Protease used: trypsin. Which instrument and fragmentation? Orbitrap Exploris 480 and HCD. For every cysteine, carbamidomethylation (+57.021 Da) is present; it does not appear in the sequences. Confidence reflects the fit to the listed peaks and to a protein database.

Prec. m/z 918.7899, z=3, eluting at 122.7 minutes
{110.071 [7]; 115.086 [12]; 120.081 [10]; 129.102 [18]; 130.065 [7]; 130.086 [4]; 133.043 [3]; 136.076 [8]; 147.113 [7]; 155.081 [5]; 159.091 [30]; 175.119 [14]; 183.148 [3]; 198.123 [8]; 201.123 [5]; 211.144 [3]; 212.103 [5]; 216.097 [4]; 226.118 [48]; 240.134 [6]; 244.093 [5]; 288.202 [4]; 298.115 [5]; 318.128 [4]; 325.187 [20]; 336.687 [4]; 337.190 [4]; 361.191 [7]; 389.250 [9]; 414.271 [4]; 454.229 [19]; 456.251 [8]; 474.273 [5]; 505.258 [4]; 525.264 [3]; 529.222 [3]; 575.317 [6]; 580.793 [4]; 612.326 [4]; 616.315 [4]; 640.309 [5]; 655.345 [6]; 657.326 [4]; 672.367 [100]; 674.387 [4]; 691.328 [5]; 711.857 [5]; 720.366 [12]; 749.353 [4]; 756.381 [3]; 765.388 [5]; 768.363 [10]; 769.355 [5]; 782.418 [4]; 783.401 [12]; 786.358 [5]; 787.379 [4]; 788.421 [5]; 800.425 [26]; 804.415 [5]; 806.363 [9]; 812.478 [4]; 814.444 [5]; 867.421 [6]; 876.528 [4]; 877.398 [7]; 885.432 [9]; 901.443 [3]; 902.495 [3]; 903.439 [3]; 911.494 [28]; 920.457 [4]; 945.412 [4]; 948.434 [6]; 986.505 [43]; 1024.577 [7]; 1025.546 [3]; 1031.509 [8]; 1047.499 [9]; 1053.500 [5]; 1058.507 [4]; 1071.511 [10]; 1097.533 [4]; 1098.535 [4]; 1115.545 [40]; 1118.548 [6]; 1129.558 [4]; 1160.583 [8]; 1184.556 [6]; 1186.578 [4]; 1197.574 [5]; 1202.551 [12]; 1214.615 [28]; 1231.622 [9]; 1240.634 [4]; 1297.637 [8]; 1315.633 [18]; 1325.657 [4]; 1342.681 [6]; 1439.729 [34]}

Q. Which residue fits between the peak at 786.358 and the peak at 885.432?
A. Measured gap 99.074 versus residue mass 99.068: a match to valine (V).

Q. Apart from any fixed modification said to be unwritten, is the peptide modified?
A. No, there is none to report.

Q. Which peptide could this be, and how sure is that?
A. EKLGDQDVWMLPQVEWQPGETLR [very strong, 99%]

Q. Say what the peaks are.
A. 175.119 (y1); 288.202 (y2); 389.250 (y3); 575.317 (y5); 672.367 (y6); 336.687 (y6++); 800.425 (y7); 986.505 (y8); 1115.545 (y9); 1214.615 (y10); 1342.681 (y11); 1439.729 (y12); 720.366 (y12++); 786.358 (b7); 885.432 (b8); 1071.511 (b9); 1202.551 (b10); 1315.633 (b11); 655.345 (y6-NH3); 782.418 (y7-H2O); 783.401 (y7-NH3); 1097.533 (y9-H2O); 1325.657 (y11-NH3); 711.857 (y12-NH3++); 240.134 (b2-H2O); 525.264 (b5-H2O); 867.421 (b8-H2O); 1053.500 (b9-H2O); 155.081 (internal-PG); 183.148 (internal-LP-CO); 198.123 (internal-PQ-CO); 211.144 (internal-LP); 216.097 (internal-DQ-CO); 226.118 (internal-PQ); 244.093 (internal-DQ); 318.128 (internal-WM); 325.187 (internal-PQV); 454.229 (internal-PQVE); 640.309 (internal-PQVEW); 768.363 (internal-PQVEWQ); 159.091 (immonium W); 1098.535 (y9-H2O 13C)

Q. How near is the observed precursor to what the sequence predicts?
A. From the calculated m/z, 918.7900, an error of -0.2 ppm follows.

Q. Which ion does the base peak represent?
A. The ion observed at m/z 672.367 is y6. It represents the last 6 residues (PGETLR), charge 1+.

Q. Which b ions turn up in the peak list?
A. b7, b8, b9, b10 and b11.

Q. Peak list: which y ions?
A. y1, y2, y3, y5, y6, y7, y8, y9, y10, y11 and y12.